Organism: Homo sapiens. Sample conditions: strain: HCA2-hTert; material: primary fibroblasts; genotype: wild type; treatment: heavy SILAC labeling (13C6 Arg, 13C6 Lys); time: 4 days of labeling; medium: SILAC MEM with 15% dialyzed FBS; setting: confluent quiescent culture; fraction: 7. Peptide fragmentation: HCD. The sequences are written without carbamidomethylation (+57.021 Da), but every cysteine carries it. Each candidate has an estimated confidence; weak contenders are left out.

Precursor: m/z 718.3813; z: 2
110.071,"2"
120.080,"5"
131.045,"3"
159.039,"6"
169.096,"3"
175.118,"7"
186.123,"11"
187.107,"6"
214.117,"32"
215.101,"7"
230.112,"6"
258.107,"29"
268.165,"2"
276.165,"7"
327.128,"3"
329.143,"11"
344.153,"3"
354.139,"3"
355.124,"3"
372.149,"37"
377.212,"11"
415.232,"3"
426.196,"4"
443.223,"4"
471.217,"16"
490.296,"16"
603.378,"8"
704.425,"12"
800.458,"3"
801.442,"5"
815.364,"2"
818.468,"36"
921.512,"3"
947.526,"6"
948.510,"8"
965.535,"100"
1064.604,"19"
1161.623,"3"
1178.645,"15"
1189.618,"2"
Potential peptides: {"[Carbamyl]-DVNVFNTILTTR": "99%"}
Mods: carbamylation on the N-terminus; Chemical formula: C62H102N18O21; Calculated mass: 1434.7467 Da; Precursor error: +0.9 ppm; Explained intensity: 90%; Bonds covered: 11 of 11; Protein: Annexin A1 (ANXA1, P04083); Position in protein: 217-228; Taxon: Homo sapiens; Order taken from the database: none
Interpreted peaks: 120.080 -> immonium F | 131.045 -> a1 | 159.039 -> b1 | 175.118 -> y1 | 186.123 -> internal VN-CO | 214.117 -> internal VN | 230.112 -> a2 | 258.107 -> b2 | 276.165 -> y2 | 344.153 -> a3 | 354.139 -> b3-H2O | 355.124 -> b3-NH3 | 372.149 -> b3 | 377.212 -> y3 | 443.223 -> a4 | 471.217 -> b4 | 490.296 -> y4 | 603.378 -> y5 | 704.425 -> y6 | 800.458 -> y7-H2O | 801.442 -> y7-NH3 | 815.364 -> b7-H2O | 818.468 -> y7 | 947.526 -> y8-H2O | 948.510 -> y8-NH3 | 965.535 -> y8 | 1064.604 -> y9 | 1161.623 -> y10-NH3 | 1178.645 -> y10